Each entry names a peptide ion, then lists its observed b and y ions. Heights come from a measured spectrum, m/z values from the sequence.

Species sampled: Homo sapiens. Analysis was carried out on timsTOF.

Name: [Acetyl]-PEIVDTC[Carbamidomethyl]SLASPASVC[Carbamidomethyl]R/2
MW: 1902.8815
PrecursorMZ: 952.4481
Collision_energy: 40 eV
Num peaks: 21
269.113 52 b2
335.150 64 y2
382.197 67 b3
434.218 50 y3
481.266 100 b4
521.250 44 y4
596.293 46 b5
689.340 67 y6
697.340 49 b6
776.372 33 y7
847.409 55 y8
857.371 22 b7
944.403 78 b8
960.493 42 y9
1047.525 31 y10
1128.524 31 b10
1207.556 17 y11
1215.556 33 b11
1308.604 46 y12
1423.630 68 y13
1522.699 76 y14

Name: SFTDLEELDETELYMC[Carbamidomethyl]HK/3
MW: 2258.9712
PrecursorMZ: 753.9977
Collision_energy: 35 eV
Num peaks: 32
235.108 8 b2
284.172 9 y2
336.155 10 b3
369.657 7 y5²⁺
426.199 17 y6²⁺
444.202 23 y3
451.182 13 b4
541.244 15 y8²⁺
564.266 11 b5
575.243 21 y4
605.765 7 y9²⁺
663.279 14 y10²⁺
693.309 10 b6
719.821 9 y11²⁺
738.306 30 y5
784.342 22 y12²⁺
822.352 6 b7
848.863 30 y13²⁺
851.390 19 y6
905.405 8 y14²⁺
935.436 10 b8
962.919 16 y15²⁺
980.433 9 y7
1013.443 100 y16²⁺
1050.463 5 b9
1081.480 4 y8
1086.977 7 y17²⁺
1210.523 4 y9
1325.550 7 y10
1409.595 5 b12
1438.634 7 y11
1567.677 10 y12

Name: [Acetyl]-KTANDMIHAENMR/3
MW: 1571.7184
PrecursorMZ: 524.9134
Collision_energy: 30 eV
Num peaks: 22
379.174 76 y6²⁺
420.202 23 y3
435.716 38 y7²⁺
457.241 41 b4
477.229 32 b8²⁺
501.236 67 y8²⁺
549.245 30 y4
558.750 49 y9²⁺
572.267 100 b5
577.269 46 b10²⁺
615.771 49 y10²⁺
620.282 65 y5
634.290 29 b11²⁺
651.290 32 y11²⁺
701.814 20 y12²⁺
703.308 27 b6
757.341 94 y6
816.392 22 b7
870.425 46 y7
1001.466 17 y8
1116.492 24 y9
1230.535 13 y10

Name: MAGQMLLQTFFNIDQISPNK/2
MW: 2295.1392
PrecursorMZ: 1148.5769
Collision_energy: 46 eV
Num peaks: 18
358.208 100 y3
388.165 44 b4
445.241 82 y4
519.205 49 b5
632.289 96 b6
686.383 29 y6
745.374 82 b7
801.410 47 y7
873.432 38 b8
914.494 100 y8
974.480 28 b9
1028.537 92 y9
1121.548 44 b10
1175.605 58 y10
1423.722 42 y12
1495.744 44 b13
1551.780 32 y13
1664.864 32 y14

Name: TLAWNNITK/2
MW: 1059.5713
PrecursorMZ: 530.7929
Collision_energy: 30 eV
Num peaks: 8
286.176 61 b3
475.287 41 y4
586.298 52 b5
589.330 100 y5
700.341 33 b6
775.410 50 y6
846.447 98 y7
959.531 14 y8

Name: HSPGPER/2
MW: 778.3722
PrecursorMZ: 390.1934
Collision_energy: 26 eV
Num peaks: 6
304.162 24 y2
322.151 32 b3
401.214 31 y3
458.236 26 y4
555.289 19 y5
642.321 100 y6

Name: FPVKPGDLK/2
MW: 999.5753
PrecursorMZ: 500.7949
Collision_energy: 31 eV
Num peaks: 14
245.128 23 b2
260.197 54 y2
344.197 82 b3
375.224 22 y3
432.245 34 y4
472.292 43 b4
529.298 100 y5
569.345 11 b5
626.366 27 b6
657.393 56 y6
741.393 51 b7
756.461 61 y7
853.514 27 y8
854.477 15 b8

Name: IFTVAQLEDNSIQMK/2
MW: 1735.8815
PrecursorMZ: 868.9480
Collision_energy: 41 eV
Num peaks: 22
261.160 39 b2
278.153 51 y2
362.207 57 b3
406.212 42 y3
461.276 57 b4
519.296 15 y4
532.313 39 b5
606.328 12 y5
660.372 53 b6
720.371 82 y6
773.456 52 b7
835.398 84 y7
902.498 48 b8
964.440 100 y8
1017.525 33 b9
1077.525 72 y9
1205.583 70 y10
1218.600 29 b11
1276.620 81 y11
1331.684 18 b12
1375.689 27 y12
1459.743 48 b13

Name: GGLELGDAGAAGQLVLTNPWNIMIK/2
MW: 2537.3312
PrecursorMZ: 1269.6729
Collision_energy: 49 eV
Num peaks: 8
391.237 63 y3
642.309 100 b7
841.405 60 b10
901.496 44 y7
1229.671 57 y10
1309.675 46 b15
1328.740 48 y11
1422.759 44 b16

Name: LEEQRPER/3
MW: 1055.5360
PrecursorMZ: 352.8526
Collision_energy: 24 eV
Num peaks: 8
243.134 10 b2
304.162 8 y2
343.191 30 y5²⁺
401.214 22 y3
407.712 27 y6²⁺
472.233 100 y7²⁺
685.374 2 y5
814.417 3 y6

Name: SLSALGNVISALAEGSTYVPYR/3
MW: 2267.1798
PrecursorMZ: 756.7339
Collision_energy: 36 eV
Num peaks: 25
338.182 54 y2
359.193 42 b4
435.235 56 y3
443.227 36 y7²⁺
472.277 59 b5
529.298 29 b6
534.303 60 y4
628.320 71 y11²⁺
643.341 35 b7
697.367 29 y5
742.409 87 b8
798.414 57 y6
813.430 33 y15²⁺
855.493 57 b9
885.446 100 y7
942.468 40 y8
942.525 30 b10
955.505 48 y18²⁺
1013.563 55 b11
1071.510 53 y9
1126.647 37 b12
1142.548 35 y10
1255.632 30 y11
1326.726 73 b14
1413.701 48 y13